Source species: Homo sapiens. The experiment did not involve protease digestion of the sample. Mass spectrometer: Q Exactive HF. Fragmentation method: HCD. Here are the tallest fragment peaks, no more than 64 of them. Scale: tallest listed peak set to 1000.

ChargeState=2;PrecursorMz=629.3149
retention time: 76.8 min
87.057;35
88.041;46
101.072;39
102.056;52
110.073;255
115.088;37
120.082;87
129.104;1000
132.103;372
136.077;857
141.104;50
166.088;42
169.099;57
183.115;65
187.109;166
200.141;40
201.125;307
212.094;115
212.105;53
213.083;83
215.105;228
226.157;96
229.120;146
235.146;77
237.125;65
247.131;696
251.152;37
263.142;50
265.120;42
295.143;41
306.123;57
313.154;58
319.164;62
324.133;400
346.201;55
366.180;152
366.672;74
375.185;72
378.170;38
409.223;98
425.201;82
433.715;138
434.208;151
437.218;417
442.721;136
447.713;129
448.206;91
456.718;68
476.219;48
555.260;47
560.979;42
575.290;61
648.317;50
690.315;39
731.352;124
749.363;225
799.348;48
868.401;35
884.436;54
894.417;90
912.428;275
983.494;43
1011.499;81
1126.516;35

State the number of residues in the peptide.
A total of 11 residues.

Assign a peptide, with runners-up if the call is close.
  GEHLPNTYVDL (almost certain)

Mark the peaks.
87.057  immonium N
88.041  immonium D
102.056  immonium E
110.073  immonium H
132.103  y1
136.077  immonium Y
187.109  internal-VD-CO
212.105  internal-PN
215.105  internal-VD
229.120  y2-H2O
235.146  internal-YV-CO
237.125  internal-TY-CO
247.131  y2
251.152  internal-HL
263.142  internal-YV
265.120  internal-TY
295.143  internal-PNT-H2O
306.123  b3-H2O
313.154  internal-PNT
324.133  b3
346.201  y3
366.180  b7-H2O^2
366.672  b7-NH3^2
375.185  b7^2
378.170  internal-YVD
409.223  a4
437.218  b4
447.713  b8-H2O^2
448.206  b8-NH3^2
456.718  b8^2
476.219  internal-PNTY
575.290  internal-PNTYV
648.317  b6
690.315  internal-PNTYVD
731.352  b7-H2O
749.363  b7
884.436  a8
894.417  b8-H2O
912.428  b8
983.494  a9
1011.499  b9

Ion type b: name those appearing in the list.
b3, b4, b6, b7, b8 and b9.

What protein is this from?
CASP8-associated protein 2 (CASP8AP2, Q9UKL3), residues 1676 to 1686.

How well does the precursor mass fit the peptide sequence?
The m/z calculates to 629.3091, so the error is +9.2 ppm.

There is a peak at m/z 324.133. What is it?
m/z 324.133 corresponds to b3, i.e. the first 3 residues (GEH), charge 1+.